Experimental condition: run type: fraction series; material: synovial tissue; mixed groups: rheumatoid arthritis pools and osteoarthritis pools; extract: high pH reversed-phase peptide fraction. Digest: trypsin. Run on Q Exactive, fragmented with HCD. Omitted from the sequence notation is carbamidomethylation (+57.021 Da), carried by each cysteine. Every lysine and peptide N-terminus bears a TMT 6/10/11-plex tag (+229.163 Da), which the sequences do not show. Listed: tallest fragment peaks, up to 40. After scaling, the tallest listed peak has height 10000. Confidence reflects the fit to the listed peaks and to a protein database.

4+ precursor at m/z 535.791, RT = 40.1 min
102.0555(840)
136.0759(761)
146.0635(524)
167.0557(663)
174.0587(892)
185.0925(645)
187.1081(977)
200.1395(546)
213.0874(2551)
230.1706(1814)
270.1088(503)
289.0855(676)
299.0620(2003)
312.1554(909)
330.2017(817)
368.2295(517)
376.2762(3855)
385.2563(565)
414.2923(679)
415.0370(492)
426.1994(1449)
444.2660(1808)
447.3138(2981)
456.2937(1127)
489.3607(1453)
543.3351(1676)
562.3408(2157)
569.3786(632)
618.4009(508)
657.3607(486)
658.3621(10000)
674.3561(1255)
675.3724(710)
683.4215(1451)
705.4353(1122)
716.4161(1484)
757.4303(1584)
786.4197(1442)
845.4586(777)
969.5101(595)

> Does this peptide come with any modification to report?
No, none to report.

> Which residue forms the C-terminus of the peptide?
Lysine, written K.

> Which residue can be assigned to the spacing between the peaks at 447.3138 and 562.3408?
gap=115.0270; residue=aspartate (D); residue mass=115.0269

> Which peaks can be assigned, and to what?
ion	m/z
b4	658.36
y1	376.28
y2	447.31
internal PD	213.09
y3	562.34
tag ion	230.17
b2	444.27
b3	543.34
b5	757.43
y5	716.42
internal PDVN	426.20
internal DVP	312.16
imm. E	102.06
y4²⁺	330.20
y6	845.46
internal PD-CO	185.09
b7	969.51
internal GPD	270.11

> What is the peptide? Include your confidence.
#1 VDVDVPDVNIEGPDAK, probability 0.90

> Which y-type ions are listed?
y1, y2, y3, y4, y5 and y6.

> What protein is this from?
Neuroblast differentiation-associated protein AHNAK (AHNAK, Q09666), residues 3186 to 3201.